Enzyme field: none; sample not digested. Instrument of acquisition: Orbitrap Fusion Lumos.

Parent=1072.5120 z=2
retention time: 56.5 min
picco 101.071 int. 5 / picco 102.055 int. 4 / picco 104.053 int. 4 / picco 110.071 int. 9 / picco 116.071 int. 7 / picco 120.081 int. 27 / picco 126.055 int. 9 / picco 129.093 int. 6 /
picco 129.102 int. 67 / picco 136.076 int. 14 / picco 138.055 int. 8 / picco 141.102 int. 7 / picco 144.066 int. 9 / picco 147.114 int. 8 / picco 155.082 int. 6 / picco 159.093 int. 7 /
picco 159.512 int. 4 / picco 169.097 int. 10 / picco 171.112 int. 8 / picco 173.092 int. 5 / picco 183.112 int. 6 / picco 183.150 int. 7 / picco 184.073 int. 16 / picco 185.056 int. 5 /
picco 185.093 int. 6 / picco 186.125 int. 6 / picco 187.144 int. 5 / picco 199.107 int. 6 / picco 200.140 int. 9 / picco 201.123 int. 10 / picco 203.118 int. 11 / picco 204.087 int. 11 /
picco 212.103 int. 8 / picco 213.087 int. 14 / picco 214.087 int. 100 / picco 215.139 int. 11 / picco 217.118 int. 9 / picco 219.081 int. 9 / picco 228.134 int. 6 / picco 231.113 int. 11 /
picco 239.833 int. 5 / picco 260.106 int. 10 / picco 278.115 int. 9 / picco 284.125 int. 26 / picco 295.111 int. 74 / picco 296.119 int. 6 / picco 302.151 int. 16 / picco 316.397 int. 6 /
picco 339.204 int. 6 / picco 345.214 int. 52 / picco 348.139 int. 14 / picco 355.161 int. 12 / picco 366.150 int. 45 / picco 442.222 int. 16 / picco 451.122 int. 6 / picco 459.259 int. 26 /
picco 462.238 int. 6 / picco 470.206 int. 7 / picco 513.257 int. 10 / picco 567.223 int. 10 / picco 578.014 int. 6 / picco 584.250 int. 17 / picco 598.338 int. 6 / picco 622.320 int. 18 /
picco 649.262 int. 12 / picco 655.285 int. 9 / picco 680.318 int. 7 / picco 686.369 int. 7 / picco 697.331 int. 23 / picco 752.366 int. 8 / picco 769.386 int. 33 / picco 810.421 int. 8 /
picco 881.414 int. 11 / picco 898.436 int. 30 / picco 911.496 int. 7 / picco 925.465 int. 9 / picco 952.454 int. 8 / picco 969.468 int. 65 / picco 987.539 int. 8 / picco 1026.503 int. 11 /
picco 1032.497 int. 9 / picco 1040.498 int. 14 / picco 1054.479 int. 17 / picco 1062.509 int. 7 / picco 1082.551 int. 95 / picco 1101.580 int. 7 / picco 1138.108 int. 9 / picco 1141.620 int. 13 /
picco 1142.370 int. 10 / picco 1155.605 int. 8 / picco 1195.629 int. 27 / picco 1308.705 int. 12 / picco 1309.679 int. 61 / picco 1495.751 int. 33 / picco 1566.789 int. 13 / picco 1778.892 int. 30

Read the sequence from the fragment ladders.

At charge 2+, a precursor m/z of 1072.5120 gives a neutral mass of 2143.009 Da.

y series read C-terminus first; origin at water plus a proton (19.018):
y1 147.114: +128.096 = K
y3 345.214: +198.100 = a gap (could be P + T, in either order)
y4 459.259: +114.045 = N
y5 622.320: +163.061 = Y
y6 769.386: +147.066 = F
y7 898.436: +129.050 = E
y8 969.468: +71.032 = A
y9 1082.551: +113.083 = L/I
y10 1195.629: +113.078 = L/I
y11 1309.679: +114.050 = N
y12 1495.751: +186.072 = W
y13 1566.789: +71.038 = A
Remainder from the last y ion to MH+: 577.23 = an unassigned stretch

The b ions, taken from the N-terminus, build up from a proton (1.007):
b2 295.111: +294.104 = a gap (could be F + M(+15.99), or M + Y, in either order)
b3 366.150: +71.039 = A
b? 649.262: +283.112 = an unassigned stretch

The complement of y 1566.789 lies 212.08 from b 366.150: a gap (could be D + P, in either order)

From these steps alone: [294.104 Da]A[212.08 Da]AWNLLAEFYN[198.100 Da]K. L is written for L/I.

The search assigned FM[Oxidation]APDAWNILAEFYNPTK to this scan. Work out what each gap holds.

294.104: FM[Oxidation], 294.104 by calculation
212.08: PD, 212.080 by calculation
198.100: PT, 198.100 by calculation
The peptide's calculated mass is 2143.008 Da.

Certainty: confident, 99%
Peak assignments:
102.055  immonium E
104.053  immonium M
120.081  immonium F
129.102  y1-H2O
136.076  immonium Y
141.102  internal AP-CO
147.114  y1
159.093  immonium W
169.097  internal AP
171.112  internal PT-CO
185.093  internal PD-CO
199.107  internal PT
200.140  internal NI-CO
212.103  internal NP
213.087  internal PD
219.081  internal M[Oxidation]A
228.134  internal NI
231.113  b2-CH4SO
278.115  internal YN
284.125  internal APD
295.111  b2
302.151  b3-CH4SO
345.214  y3
348.139  b3-H2O
355.161  internal APDA
366.150  b3
442.222  y4-NH3
459.259  y4
470.206  internal PDAW
584.250  internal PDAWN
622.320  y5
649.262  b6
697.331  internal PDAWNI
752.366  y6-NH3
769.386  y6
881.414  y7-NH3
898.436  y7
925.465  y16++
952.454  y8-NH3
969.468  y8
1082.551  y9
1195.629  y10
1309.679  y11
1495.751  y12
1566.789  y13
1778.892  y15